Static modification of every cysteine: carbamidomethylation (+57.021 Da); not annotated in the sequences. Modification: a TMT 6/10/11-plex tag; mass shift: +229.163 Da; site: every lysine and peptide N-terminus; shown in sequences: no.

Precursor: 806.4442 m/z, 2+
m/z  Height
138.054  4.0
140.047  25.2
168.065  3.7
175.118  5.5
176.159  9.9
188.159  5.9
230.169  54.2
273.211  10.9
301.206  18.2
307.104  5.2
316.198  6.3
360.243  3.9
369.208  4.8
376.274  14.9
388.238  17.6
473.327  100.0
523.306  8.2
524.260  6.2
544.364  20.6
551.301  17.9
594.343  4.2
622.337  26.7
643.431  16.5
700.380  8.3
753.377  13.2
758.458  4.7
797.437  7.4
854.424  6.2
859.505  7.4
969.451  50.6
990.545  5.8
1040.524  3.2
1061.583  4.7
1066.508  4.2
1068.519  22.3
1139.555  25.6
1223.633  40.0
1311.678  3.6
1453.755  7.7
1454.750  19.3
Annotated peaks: 230.169 [cleaved tag]; 273.211 [a1]; 301.206 [b1]; 360.243 [a2]; 376.274 [y1]; 388.238 [b2]; 473.327 [y2]; 523.306 [a3]; 544.364 [y3]; 551.301 [b3]; 594.343 [a4]; 622.337 [b4]; 643.431 [y4]; 753.377 [b5]; 758.458 [y5]; 797.437 [p-H2O^2]; 854.424 [b6]; 859.505 [y6]; 969.451 [b7]; 990.545 [y7]; 1040.524 [a8]; 1061.583 [y8]; 1068.519 [b8]; 1139.555 [b9]; 1311.678 [y10]
Peptide: ASYAMTDVAPK (99%)
Molecular formula: C66[13C]8H120N14[15N]2O21S | Precursor mass error: -0.3 ppm | Matched intensity: 75% | Cleavages seen: 10 of 10 | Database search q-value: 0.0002 | From protein: G-protein coupled receptors family 1 profile domain-containing protein (NEMVEDRAFT_v1g205757, A7S2G0) | Residues: 184-194 | Taxon: Nematostella vectensis | Residues whose order the peaks leave open: none

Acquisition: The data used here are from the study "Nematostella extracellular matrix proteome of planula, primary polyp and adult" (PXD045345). Origin (species): Nematostella vectensis. The peptides result from digestion with trypsin. What were the spectra measured on? Q Exactive.